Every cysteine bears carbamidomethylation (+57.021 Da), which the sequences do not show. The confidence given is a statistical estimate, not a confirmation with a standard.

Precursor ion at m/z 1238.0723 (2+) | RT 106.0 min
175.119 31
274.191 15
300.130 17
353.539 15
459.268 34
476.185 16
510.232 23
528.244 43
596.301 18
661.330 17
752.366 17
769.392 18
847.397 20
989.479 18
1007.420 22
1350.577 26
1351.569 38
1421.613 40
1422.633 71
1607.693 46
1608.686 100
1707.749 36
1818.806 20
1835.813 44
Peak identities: 175.119 -> y1; 274.191 -> y2; 459.268 -> y4; 661.330 -> y6; 847.397 -> y8; 1007.420 -> y9; 1350.577 -> y12; 1421.613 -> y13; 1607.693 -> y14; 528.244 -> b5; 769.392 -> b7; 510.232 -> b5-H2O; 752.366 -> b7-NH3; 300.130 -> internal-GNQ; 1351.569 -> y12 iso1
Best match: LGNQDIQVWASQQCGESDANVR
ID confidence: 0.99
Elemental formula: C101H159N33O38S
Calculated monoisotopic mass: 2474.1244 Da
Precursor mass error: +2.3 ppm
Protein match: Uncharacterized protein (LtaPh_1612200, A0A640KCQ4)
Taxon: Leishmania tarentolae
Measured neutral mass: 2474.130 Da
Residues the ladder does not order: L1-D5, I6-Q7, S11-Q13, G15-E16, S17-D18, A19-N20

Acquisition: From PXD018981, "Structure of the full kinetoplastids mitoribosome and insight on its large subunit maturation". Species in the dataset: Leishmania tarentolae and Trypanosoma cruzi cruzi. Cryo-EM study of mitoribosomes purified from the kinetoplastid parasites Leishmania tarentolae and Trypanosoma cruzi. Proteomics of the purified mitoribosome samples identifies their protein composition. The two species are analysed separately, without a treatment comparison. Enzymatic digestion was performed using trypsin. Acquired on Q Exactive.